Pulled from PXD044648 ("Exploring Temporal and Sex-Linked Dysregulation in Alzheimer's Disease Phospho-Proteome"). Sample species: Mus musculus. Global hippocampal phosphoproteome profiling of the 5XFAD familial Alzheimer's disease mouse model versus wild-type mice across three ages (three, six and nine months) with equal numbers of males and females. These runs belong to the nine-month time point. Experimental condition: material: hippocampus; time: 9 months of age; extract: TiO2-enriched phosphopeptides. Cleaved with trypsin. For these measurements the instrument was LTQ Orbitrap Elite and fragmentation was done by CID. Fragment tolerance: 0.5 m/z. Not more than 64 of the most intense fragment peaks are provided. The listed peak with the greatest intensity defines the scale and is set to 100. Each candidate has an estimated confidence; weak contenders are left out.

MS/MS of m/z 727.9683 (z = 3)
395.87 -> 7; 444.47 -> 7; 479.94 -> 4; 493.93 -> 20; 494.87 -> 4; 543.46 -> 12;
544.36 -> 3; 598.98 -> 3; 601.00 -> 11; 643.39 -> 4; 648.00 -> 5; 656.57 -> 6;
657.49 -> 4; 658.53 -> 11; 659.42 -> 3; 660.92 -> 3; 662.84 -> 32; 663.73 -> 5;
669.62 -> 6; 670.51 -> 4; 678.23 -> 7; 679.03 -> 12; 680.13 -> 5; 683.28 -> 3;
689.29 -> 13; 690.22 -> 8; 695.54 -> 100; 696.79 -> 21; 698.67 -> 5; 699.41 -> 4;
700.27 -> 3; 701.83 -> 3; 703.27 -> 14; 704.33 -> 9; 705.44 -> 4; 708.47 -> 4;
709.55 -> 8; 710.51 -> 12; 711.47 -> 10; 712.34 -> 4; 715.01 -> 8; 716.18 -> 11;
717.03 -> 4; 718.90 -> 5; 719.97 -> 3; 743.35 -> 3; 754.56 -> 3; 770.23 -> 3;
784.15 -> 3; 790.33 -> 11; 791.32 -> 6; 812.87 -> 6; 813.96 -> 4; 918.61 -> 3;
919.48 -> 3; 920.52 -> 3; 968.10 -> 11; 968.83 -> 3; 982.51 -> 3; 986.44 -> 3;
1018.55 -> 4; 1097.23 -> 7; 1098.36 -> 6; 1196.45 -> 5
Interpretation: RGHYEFPVVDDLS(ph)S(ph)GDTK
Probability: 0.85
Alternatives: RGHYEFPVVDDLSS(ph)GDT(ph)K (0.05); RGHYEFPVVDDLS(ph)SGDT(ph)K (0.05)
The peaks do not settle the modification site.
Mods: phosphorylation on S13 and phosphorylation on S14; Mass error: +0.6 ppm; Backbone bonds with an ion: 9 of 17; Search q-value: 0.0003
Annotated peaks, taking the likeliest candidate: [(695.54, "precursor-98^3+"), (696.79, "y12^2+"), (493.93, "b8^2+"), (543.46, "b9^2+"), (658.53, "b11^2+"), (790.33, "b6"), (968.10, "b16^2+"), (601.00, "b10^2+"), (715.01, "b12^2+"), (1097.23, "y9"), (791.32, "b6 M+1"), (1196.45, "y10"), (643.39, "b5"), (1018.55, "b17^2+"), (986.44, "b8")]